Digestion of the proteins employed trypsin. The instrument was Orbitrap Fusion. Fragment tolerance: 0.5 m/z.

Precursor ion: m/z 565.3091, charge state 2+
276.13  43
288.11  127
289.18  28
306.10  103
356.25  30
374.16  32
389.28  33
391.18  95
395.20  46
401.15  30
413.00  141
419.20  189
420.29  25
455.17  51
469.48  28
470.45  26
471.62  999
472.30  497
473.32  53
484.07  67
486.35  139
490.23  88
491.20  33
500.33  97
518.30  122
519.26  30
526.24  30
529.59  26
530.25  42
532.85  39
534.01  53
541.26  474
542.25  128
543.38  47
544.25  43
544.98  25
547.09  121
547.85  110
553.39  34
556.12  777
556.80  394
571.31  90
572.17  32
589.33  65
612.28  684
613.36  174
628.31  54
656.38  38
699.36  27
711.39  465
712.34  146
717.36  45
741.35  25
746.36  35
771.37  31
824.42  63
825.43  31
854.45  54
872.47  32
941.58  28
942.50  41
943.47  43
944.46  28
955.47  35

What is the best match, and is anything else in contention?
GTFLVAGAHTR (99%)

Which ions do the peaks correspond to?
276.13 y2
541.26 y5
612.28 y6
711.39 y7
824.42 y8
486.35 y9++
306.10 b3
419.20 b4
518.30 b5
589.33 b6
717.36 b8
854.45 b9
955.47 b10
395.20 y3-H2O
288.11 b3-H2O
401.15 b4-H2O
500.33 b5-H2O
571.31 b6-H2O
628.31 b7-H2O
699.36 b8-H2O
391.18 a4
490.23 a5
413.00 y8++ or y3
556.12 precursor-H2O++
420.29 b4 iso1
519.26 b5 iso1
542.25 y5 iso1
572.17 b6-H2O iso1
613.36 y6 iso1
712.34 y7 iso1
825.43 y8 iso1